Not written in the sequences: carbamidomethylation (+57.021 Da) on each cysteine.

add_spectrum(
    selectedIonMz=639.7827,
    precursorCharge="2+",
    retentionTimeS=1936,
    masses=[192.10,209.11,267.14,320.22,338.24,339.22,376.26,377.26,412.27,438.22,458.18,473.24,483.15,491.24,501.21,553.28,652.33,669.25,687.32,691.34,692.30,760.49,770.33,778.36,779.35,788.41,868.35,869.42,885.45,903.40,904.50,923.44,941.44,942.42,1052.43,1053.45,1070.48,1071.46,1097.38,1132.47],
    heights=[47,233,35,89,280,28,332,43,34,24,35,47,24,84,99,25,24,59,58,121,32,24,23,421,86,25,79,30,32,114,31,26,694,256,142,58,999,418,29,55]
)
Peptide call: AHEYSVTDGGDK (confident, 99%)
Monoisotopic mass: 1277.5524 Da
Cleavages seen: 8 of 11
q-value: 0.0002
Protein match: Oligopeptidase B (B9G79_03490, A0A1Z3N5E9)
Position in protein: 285-296
Residues whose order the peaks leave open: A1-H2, G9-D11
Matched peaks: 192.10 = b2-NH3, 209.11 = b2, 320.22 = b3-H2O, 338.24 = b3, 376.26 = y4, 377.26 = y4 iso1, 483.15 = b4-H2O, 491.24 = y5, 501.21 = b4, 669.25 = b6-H2O, 687.32 = b6, 691.34 = y7, 692.30 = y7 iso1, 770.33 = b7-H2O, 778.36 = y8, 779.35 = y8 iso1, 788.41 = b7, 885.45 = b8-H2O, 903.40 = b8, 904.50 = b8 iso1, 923.44 = y9-H2O, 941.44 = y9, 1052.43 = y10-H2O, 1070.48 = y10, 1071.46 = y10 iso1, 1132.47 = b11

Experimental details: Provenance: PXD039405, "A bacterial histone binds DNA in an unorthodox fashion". Sample conditions: organism: Bdellovibrio bacteriovorus; material: cells; extract: sucrose gradient top fraction (soluble cytosolic proteins); method: LTQ Orbitrap Velos, CID, 120 min stepped gradient. Proteolysis was carried out with trypsin. For these spectra the fragmentation method was CID. Low-resolution MS/MS; allow 0.5 m/z on fragment masses.